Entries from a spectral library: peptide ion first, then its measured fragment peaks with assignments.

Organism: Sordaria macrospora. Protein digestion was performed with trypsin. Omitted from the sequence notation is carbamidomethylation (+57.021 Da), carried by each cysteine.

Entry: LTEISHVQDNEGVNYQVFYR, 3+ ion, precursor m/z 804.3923
BEGIN PEAKS
(169.133 21)
(175.119 106) <y1>
(187.144 158) <a2>
(197.128 97) <b2-H2O>
(214.118 16) <internal-VN>
(215.139 123) <b2>
(225.098 36) <internal-SH>
(228.134 17) <internal-VQ>
(230.077 27) <internal-DN>
(231.098 15) <internal-TE>
(233.091 15)
(244.093 27) <internal-QD>
(250.119 78) <internal-NY-CO>
(271.140 26) <internal-GVN>
(278.113 43) <internal-NY>
(292.129 41) <internal-YQ>
(301.112 23) <internal-NEG>
(301.789 17)
(321.156 30) <y2-NH3>
(324.168 27) <internal-SHV>
(326.170 77) <b3-H2O>
(338.182 150) <y2>
(344.182 51) <b3>
(406.171 45) <internal-NYQ>
(416.140 15) <internal-DNEG>
(467.227 35) <internal-EISH>
(485.250 335) <y3>
(505.237 13) <internal-VNYQ>
(545.232 13)
(550.266 18)
(566.300 33)
(568.272 13)
(584.319 335) <y4>
(663.343 28) <b6-H2O>
(667.345 44)
(680.330 18)
(681.367 60)
(694.361 38)
(695.353 86) <y5-NH3>
(712.377 470) <y5>
(722.363 17)
(780.430 157) <b7>
(795.391 36)
(809.377 24)
(810.330 27)
(850.365 16)
(850.892 22)
(867.361 17)
(875.439 416) <y6>
(885.436 42)
(886.424 23)
(908.482 129) <b8>
(910.424 30)
(923.429 36)
(924.415 22)
(955.435 25)
(972.457 102) <y7-NH3>
(989.481 999) <y7>
(1000.443 125)
(1005.489 14) <b9-H2O>
(1023.518 74) <b9>
(1024.498 72)
(1025.465 35)
(1034.464 16)
(1052.463 26)
(1067.432 13)
(1088.545 103) <y8>
(1090.515 31) <y18-NH3++>
(1092.492 13)
(1099.507 31)
(1109.480 29)
(1128.542 64) <y9-NH3>
(1137.552 88) <b10>
(1141.522 13)
(1145.570 318) <y9>
(1147.558 23)
(1150.028 28)
(1153.501 13)
(1193.521 19)
(1210.523 35)
(1248.582 21) <b11-H2O>
(1257.591 24) <y10-NH3>
(1266.592 161) <b11>
(1274.617 33) <y10>
(1275.634 38)
(1305.593 23) <b12-H2O>
(1306.593 122) <b12-NH3>
(1323.620 336) <b12>
(1377.645 17)
(1388.645 23) <y11>
(1394.670 21)
(1405.674 15) <b13-NH3>
(1422.681 99) <b13>
(1503.659 26)
(1504.681 31)
(1536.708 19) <b14>
(1537.699 26) <b14 13C>
(1614.723 28) <y13-NH3>
(1631.723 49) <y13>
(1731.811 17)
END PEAKS
How sure: 99%

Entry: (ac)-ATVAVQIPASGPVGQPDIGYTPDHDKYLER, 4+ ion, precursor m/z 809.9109
BEGIN PEAKS
(228.134 162) <internal-VQ>
(229.118 68) <internal-DI>
(238.117 31) <internal-PAS-H2O>
(244.166 130)
(249.123 291)
(254.150 44) <internal-GPV>
(256.129 97) <internal-PAS>
(268.166 137)
(277.118 470)
(286.176 80) <a3>
(295.139 48)
(296.160 463) <b3-H2O>
(299.171 309) <internal-AVQ>
(313.150 54) <internal-PASG>
(313.186 41)
(314.171 790) <b3>
(323.172 32)
(358.159 53)
(367.196 41) <b4-H2O>
(376.186 60)
(377.204 56)
(381.225 30)
(382.209 80) <internal-PVGQ>
(385.208 999) <b4>
(412.259 29)
(427.217 51)
(439.231 32)
(448.237 28)
(470.224 72)
(480.749 29) <y7++>
(481.272 82)
(484.277 579) <b5>
(491.259 46)
(509.266 98) <internal-PASGPV>
(532.310 64)
(546.260 40)
(580.302 88) <y4>
(583.320 34)
(586.785 33) <y9++>
(587.291 63)
(612.339 30) <b6>
(662.426 28)
(692.304 27)
(694.351 210)
(708.401 231) <y5>
(710.390 112)
(711.381 54)
(715.452 31)
(716.440 35)
(725.420 187) <b7>
(733.463 175)
(749.332 221)
(786.351 30)
(807.432 52)
(823.464 196)
(824.449 72)
(848.401 164)
(898.460 79)
(906.431 75)
(922.526 43)
(960.491 262) <y7>
(965.450 56) <y16-NH3++>
(980.443 32)
(1003.489 109)
(1009.574 97)
(1010.557 89)
(1019.520 28)
(1066.463 50)
(1067.473 164)
(1077.528 32)
(1101.042 114)
(1101.527 87)
(1138.594 65)
(1172.576 339) <y9>
(1173.056 92)
(1174.557 61)
(1209.082 31)
(1248.076 27) <y23-NH3++>
(1248.606 31)
(1256.594 79) <y23++>
(1257.117 272)
(1267.645 60)
(1273.599 121) <y10>
(1274.626 98)
(1368.691 233) <y25-NH3++>
(1493.683 403) <y12>
(1494.705 47)
(1552.712 30)
(1606.762 309) <y13>
(1794.908 346)
(1818.848 761) <y15>
(1819.882 489)
(1820.827 76)
(1923.947 43)
(2003.943 290) <y17>
(2152.067 120)
(2239.073 60) <y20-H2O>
(2257.056 161) <y20>
(2512.177 230) <y23>
(2513.191 438) <y23 13C>
END PEAKS
How sure: 99%